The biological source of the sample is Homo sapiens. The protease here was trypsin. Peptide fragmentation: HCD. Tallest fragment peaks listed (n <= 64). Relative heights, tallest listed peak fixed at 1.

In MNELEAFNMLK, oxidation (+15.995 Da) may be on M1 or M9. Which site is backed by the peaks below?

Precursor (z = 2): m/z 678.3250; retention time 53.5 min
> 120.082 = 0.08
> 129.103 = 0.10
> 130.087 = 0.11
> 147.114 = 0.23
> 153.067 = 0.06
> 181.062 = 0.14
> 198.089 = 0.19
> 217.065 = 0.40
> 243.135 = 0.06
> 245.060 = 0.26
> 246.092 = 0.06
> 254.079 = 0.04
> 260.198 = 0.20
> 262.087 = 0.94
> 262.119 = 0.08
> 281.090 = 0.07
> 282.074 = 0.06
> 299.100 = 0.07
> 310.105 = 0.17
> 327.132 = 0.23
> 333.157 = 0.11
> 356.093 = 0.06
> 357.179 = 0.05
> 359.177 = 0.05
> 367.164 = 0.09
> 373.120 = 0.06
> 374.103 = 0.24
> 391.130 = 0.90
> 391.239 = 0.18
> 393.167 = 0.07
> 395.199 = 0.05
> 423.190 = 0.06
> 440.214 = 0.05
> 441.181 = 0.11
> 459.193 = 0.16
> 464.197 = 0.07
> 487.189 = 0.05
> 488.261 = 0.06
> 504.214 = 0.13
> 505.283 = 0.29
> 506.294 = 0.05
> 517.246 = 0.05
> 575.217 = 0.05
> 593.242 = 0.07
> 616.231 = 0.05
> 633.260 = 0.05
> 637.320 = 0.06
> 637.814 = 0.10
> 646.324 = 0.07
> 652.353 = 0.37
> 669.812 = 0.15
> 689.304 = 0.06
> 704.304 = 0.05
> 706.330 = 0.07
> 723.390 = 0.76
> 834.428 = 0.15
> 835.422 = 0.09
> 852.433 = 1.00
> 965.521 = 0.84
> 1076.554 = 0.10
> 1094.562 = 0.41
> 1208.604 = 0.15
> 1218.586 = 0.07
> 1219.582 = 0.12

With the modification on M1 there is a fit to b2 at 262.087, b3 at 391.130 and y7 at 852.433; with it on M9 there is not. M1 is the site: M[Oxidation]NELEAFNMLK.

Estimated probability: 99%
Interpreted peaks:
120.082  imm F
129.103  y1-H2O
130.087  y1-NH3
147.114  y1
198.089  b2-CH4SO
243.135  int EL
245.060  b2-NH3
246.092  int NM
260.198  y2
262.087  b2
262.119  int FN
327.132  b3-CH4SO
333.157  int AFN
357.179  int NEL
359.177  int NML
373.120  b3-H2O
374.103  b3-NH3
391.130  b3
391.239  y3
440.214  b4-CH4SO
464.197  int AFNM
487.189  b4-NH3
488.261  y4-NH3
504.214  b4
505.283  y4
616.231  b5-NH3
633.260  b5
646.324  p-CH4SO++
652.353  y5
669.812  p-NH3++
723.390  y6
834.428  y7-H2O
852.433  y7
965.521  y8
1076.554  y9-H2O
1094.562  y9
1208.604  y10